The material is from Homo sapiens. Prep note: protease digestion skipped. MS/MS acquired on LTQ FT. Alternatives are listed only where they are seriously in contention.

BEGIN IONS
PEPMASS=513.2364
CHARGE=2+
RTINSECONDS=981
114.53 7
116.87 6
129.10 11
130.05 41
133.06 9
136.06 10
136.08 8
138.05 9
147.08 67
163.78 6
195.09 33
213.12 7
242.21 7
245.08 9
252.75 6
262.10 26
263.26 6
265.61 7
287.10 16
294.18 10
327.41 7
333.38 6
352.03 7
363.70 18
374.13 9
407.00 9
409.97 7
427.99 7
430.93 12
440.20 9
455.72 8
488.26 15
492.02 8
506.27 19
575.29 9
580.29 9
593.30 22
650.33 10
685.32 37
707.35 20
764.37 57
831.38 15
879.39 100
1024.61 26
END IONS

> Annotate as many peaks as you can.
147.08: y_1 | 262.10: y_2 | 831.38: y_9 | 195.09: b_2 | 506.27: b_5 | 593.30: b_6 | 650.33: b_7 | 707.35: b_8 | 764.37: b_9 | 879.39: b_10 | 440.20: b_10 2+ | 130.05: y_1-NH3 | 245.08: y_2-NH3 | 488.26: b_5-H2O | 575.29: b_6-H2O | 287.10: internal GGGD

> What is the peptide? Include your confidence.
* GHPTLSGGGDQ	0.99

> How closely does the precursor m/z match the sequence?
The calculated m/z comes out at 513.2360, for an error of +0.8 ppm.

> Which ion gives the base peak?
Ion b_10 is the peak at m/z 879.39: the first 10 residues (GHPTLSGGGD), charge 1+.

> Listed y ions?
y1, y2 and y9.